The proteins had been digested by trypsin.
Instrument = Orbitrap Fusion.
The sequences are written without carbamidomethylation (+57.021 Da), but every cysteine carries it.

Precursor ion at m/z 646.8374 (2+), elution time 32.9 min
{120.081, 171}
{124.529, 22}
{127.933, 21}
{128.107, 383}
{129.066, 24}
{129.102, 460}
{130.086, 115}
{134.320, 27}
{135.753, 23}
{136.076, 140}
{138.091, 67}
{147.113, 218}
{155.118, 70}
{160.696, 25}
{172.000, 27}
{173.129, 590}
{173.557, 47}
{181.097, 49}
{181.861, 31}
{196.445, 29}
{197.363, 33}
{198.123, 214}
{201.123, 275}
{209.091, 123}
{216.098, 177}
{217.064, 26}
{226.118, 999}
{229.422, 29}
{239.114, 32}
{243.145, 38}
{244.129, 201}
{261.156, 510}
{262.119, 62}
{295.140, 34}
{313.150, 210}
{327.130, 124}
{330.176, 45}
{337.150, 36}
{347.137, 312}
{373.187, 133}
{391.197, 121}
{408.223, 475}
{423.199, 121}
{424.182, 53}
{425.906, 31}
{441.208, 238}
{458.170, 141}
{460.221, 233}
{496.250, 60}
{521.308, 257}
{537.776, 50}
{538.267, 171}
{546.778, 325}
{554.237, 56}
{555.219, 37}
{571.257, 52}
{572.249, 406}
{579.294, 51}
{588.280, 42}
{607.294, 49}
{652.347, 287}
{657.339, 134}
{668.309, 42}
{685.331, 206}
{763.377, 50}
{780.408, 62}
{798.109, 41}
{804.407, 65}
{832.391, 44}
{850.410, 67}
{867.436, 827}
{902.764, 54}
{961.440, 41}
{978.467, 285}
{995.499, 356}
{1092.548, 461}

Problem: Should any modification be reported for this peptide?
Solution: Modifications to report: none.

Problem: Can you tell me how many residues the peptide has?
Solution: Length: 11 residues.

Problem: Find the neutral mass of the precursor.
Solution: 1291.660 Da; that is (m/z − 1.00728) times 2.

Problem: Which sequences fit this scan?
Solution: VTPQSQMLFNK
Confidence in the match: 99%

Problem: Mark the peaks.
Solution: 147.113 = y1, 261.156 = y2, 408.223 = y3, 521.308 = y4, 652.347 = y5, 780.408 = y6, 867.436 = y7, 995.499 = y8, 1092.548 = y9, 546.778 = y9^2+, 201.123 = b2, 129.102 = y1-H2O, 130.086 = y1-NH3, 243.145 = y2-H2O, 244.129 = y2-NH3, 391.197 = y3-NH3, 763.377 = y6-NH3, 850.410 = y7-NH3, 978.467 = y8-NH3, 537.776 = y9-H2O^2+, 538.267 = y9-NH3^2+, 173.129 = a2, 198.123 = internal-PQ-CO, 216.098 = internal-QS, 226.118 = internal-PQ, 262.119 = internal-FN, 295.140 = internal-PQS-H2O, 313.150 = internal-PQS, 347.137 = internal-SQM, 373.187 = internal-QML, 441.208 = internal-PQSQ, 460.221 = internal-SQML, 572.249 = internal-PQSQM, 685.331 = internal-PQSQML, 120.081 = imm F

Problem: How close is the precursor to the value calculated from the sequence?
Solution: Error in ppm: +0.6 (calculated m/z 646.8370).

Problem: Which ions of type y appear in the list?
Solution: y1, y2, y3, y4, y5, y6, y7, y8 and y9.